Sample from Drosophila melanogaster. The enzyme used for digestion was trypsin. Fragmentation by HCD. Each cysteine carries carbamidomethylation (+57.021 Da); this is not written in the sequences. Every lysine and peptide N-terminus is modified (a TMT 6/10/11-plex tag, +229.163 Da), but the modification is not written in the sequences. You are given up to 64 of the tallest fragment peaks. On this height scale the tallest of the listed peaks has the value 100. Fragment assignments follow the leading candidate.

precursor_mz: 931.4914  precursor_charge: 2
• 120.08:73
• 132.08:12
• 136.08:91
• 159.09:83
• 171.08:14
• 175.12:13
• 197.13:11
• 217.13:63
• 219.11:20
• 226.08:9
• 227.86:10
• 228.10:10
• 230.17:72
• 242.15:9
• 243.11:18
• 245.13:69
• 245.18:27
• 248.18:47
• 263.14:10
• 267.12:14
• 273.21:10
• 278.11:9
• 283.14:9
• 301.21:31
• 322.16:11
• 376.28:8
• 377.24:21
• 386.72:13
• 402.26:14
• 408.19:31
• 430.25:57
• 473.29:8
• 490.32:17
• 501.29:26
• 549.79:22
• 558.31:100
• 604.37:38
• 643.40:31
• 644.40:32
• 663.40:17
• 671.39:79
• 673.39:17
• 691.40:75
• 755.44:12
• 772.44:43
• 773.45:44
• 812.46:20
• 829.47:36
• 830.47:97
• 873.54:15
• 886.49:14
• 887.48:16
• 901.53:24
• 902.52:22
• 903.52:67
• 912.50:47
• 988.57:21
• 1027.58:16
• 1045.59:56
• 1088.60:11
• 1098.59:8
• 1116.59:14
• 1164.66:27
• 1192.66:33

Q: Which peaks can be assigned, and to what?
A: 120.08 immonium F | 136.08 immonium Y | 230.17 intact tag | 263.14 y(2) | 377.24 b(1) | 408.19 internal-PFY | 490.32 b(2) | 604.37 b(3) | 663.40 a(4) | 673.39 b(4)-H2O | 691.40 b(4) | 873.54 a(6) | 901.53 b(6) | 988.57 b(7) | 1027.58 b(8)-H2O | 1045.59 b(8) | 1164.66 a(9) | 1192.66 b(9)

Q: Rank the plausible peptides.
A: FLNSPISGFPFYML, probability 99%

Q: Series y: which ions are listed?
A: y2.

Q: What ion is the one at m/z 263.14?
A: For m/z 263.14, the assignment is y(2): the last 2 residues (ML), charge 1+.

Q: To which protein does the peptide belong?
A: D-2-hydroxyglutarate dehydrogenase, mitochondrial (CG3835, A0A0F6QCQ6), residues 341 to 354; the same sequence is also encoded elsewhere (other genes: 1).

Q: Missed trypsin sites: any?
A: None.